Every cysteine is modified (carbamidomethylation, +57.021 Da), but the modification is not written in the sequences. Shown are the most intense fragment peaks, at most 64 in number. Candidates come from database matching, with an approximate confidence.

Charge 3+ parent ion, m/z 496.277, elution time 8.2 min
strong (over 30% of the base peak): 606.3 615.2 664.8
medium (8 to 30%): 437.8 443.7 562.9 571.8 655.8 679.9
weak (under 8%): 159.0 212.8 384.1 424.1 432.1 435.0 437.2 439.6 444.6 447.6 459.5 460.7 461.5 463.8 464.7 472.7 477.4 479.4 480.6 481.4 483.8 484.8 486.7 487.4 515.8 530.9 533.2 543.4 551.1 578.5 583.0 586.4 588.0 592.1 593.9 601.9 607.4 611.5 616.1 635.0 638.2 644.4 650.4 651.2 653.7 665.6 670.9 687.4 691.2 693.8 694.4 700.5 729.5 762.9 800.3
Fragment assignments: 687.4: y5, 571.8: y10²⁺, 615.2: y11²⁺ +S, 664.8: y12²⁺ +V, 443.7: y12³⁺, 800.3: b9, 606.3: b12²⁺ +PWK, 562.9: y10-H2O²⁺, 655.8: y12-H2O²⁺, 437.8: y12-H2O³⁺
Best hit: SAVSGGGRKPWKQ(deam)K (very likely)
Mods: deamidation on Q13
Chemical formula: C65H107N21O19
Explained intensity: 61%
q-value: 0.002
Source protein: Large ribosomal subunit protein uL4 (rplD, A0A2T5IP90)
Position in protein: 55-68
Organism: Trichococcus patagoniensis
Neutral mass: 1485.809 Da
Residues whose order the peaks leave open: S1-A2, G5-K9, P10-K12, Q13-K14

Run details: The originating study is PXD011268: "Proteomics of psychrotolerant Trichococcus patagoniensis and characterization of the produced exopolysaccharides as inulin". The sample was taken from Trichococcus patagoniensis. Proteolysis: trypsin. Instrument and fragmentation method: LTQ Orbitrap, CID. Fragments were measured at unit resolution, so match them within 0.5 m/z.